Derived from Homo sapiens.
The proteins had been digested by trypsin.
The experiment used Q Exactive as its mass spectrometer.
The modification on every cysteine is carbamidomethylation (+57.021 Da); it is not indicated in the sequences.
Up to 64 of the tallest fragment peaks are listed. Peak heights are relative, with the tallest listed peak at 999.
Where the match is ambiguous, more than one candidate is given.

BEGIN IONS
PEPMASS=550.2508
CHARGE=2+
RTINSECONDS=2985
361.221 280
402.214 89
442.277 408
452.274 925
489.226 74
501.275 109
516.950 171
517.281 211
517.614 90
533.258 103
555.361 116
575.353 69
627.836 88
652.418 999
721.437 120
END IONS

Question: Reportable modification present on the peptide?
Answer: Yes, this peptide carries phosphorylation on S1 and phosphorylation on S3.

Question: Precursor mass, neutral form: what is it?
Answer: The calculation (m/z − 1.00728) × 2 returns 1098.487 Da.

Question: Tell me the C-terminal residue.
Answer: Arginine (R)

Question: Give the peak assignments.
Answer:
y4	442.277
y5	555.361
y6	652.418
y7-H3PO4	721.437
y7-H3PO4²⁺	361.221

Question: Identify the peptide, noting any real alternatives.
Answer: S[Phospho]LS[Phospho]PILPGR 0.99

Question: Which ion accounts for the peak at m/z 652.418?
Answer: The m/z 652.418 peak is y6, meaning the last 6 residues (PILPGR), charge 1+.

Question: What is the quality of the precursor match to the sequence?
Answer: The mass error is -0.5 ppm, as the calculated m/z is 550.2511.

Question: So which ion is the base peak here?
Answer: mz=652.418; ion=y6; description=the last 6 residues (PILPGR), charge 1+

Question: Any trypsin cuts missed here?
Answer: None.